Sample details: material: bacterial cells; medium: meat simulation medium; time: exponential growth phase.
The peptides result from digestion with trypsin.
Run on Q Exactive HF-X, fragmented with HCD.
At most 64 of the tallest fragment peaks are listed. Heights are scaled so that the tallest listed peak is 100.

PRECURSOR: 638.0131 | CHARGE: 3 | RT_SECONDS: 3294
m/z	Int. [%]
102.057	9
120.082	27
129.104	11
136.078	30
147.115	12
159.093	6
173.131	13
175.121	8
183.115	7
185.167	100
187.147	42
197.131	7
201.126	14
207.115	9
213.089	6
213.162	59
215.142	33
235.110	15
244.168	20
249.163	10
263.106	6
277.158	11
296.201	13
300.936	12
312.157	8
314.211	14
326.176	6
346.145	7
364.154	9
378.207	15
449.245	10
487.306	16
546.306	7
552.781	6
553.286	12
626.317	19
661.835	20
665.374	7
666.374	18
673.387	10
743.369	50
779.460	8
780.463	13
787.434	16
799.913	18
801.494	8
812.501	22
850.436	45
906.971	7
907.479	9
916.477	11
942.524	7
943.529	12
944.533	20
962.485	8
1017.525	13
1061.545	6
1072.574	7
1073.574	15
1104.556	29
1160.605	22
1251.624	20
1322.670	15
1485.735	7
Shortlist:
1. VLTLYAFSTENWSRPK (secure)
Molecular formula: C89H134N22O25
Precursor mass error: +14.8 ppm
Bond coverage: 14 of 15
Precursor neutral mass: 1911.017 Da
Order not shown by the fragments: S13-R14
What each peak is: 102.057 [immonium E], 120.082 [immonium F], 129.104 [y1-H2O], 136.078 [immonium Y], 147.115 [y1], 159.093 [immonium W], 185.167 [a2], 187.147 [internal-LT-CO], 197.131 [internal-LT-H2O], 207.115 [internal-YA-CO], 213.162 [b2], 215.142 [internal-LT], 235.110 [internal-YA], 244.168 [y2], 249.163 [internal-LY-CO], 277.158 [internal-LY], 296.201 [b3-H2O], 314.211 [b3], 378.207 [internal-TLY], 449.245 [internal-TLYA], 487.306 [y4], 552.781 [y9++], 626.317 [y10++], 661.835 [y11++], 673.387 [y5], 743.369 [y12++], 787.434 [y6], 799.913 [y13++], 850.436 [y14++], 906.971 [y15++], 907.479 [y15++ 13C], 916.477 [y7], 1017.525 [y8], 1104.556 [y9], 1251.624 [y10], 1322.670 [y11], 1485.735 [y12]